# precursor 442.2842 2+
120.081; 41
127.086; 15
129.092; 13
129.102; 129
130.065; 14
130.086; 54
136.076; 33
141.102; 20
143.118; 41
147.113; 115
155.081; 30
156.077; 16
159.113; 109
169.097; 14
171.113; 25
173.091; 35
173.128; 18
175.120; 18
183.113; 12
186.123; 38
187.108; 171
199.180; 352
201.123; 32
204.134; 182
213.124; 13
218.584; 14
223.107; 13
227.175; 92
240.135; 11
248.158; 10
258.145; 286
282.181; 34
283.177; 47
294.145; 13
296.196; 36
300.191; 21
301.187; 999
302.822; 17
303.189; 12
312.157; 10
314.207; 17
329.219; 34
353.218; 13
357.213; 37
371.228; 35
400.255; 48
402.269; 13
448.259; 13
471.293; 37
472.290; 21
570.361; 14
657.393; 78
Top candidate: ILSVAVPGK, low or LLSVAVPGK, low
Measured neutral mass: 882.554 Da
Marked peaks, assuming the first: int PG-28 at 127.09 | y1-18 at 129.10 | y1-17 at 130.09 | int VA-28 at 143.12 | y1 at 147.11 | int PG at 155.08 | int VA at 171.11 | int LS-28 at 173.13 | int LS-18 at 183.11 | y2-18 at 186.12 | y2-17 at 187.11 | a2 at 199.18 | int LS at 201.12 | y2 at 204.13 | b2 at 227.18 | int SVA-18 at 240.14 | int SVA at 258.15 | int LSV-18 at 282.18 | y3-18 at 283.18 | b3-18 at 296.20 | int LSV at 300.19 | y3 at 301.19 | b3 at 314.21 | int SVAV at 357.21 | int LSVA at 371.23 | y4 at 400.26 | y5 at 471.29 | y6 at 570.36 | y7 at 657.39

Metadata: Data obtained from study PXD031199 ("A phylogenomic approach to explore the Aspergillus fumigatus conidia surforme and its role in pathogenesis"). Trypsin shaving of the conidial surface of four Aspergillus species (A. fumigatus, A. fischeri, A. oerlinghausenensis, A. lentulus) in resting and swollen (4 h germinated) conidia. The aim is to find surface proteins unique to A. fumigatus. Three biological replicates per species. Conditions of this sample: material: conidial surface peptides (trypsin shaving); medium: potato dextrose agar. The digestion used trypsin. Measured on Q Exactive HF.